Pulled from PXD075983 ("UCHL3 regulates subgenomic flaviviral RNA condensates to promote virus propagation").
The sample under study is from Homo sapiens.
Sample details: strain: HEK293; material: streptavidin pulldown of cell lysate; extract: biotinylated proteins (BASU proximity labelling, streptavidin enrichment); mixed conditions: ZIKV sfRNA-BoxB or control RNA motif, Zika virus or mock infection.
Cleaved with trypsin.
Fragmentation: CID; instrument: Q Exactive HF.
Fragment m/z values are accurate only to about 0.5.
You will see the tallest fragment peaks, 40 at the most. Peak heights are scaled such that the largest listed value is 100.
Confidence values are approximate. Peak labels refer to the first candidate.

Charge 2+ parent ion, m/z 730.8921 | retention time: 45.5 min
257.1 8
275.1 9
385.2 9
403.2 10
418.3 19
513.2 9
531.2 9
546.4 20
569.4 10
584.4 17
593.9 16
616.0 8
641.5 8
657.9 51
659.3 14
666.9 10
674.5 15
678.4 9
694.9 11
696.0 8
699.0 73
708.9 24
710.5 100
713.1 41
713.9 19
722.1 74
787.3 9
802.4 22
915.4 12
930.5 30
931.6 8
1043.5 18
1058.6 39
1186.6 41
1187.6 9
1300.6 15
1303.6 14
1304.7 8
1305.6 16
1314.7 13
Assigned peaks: 275.1 = y2, 403.2 = y3, 531.2 = y4, 659.3 = y5, 787.3 = y6, 915.4 = y7, 1043.5 = y8, 418.3 = b1, 546.4 = b2, 674.5 = b3, 802.4 = b4, 930.5 = b5, 1058.6 = b6, 1186.6 = b7, 1314.7 = b8, 257.1 = y2-H2O, 385.2 = y3-H2O, 641.5 = y5-H2O, 722.1 = precursor-H2O++, 931.6 = b5 13C, 1187.6 = b7 13C
Sequences that fit:
1) (tmtpro)-LQQQQQQQQ | moderate, 75%
2) (tmtpro)-IQQQQQQQQ | very low, 20%
Neutral mass: 1459.770 Da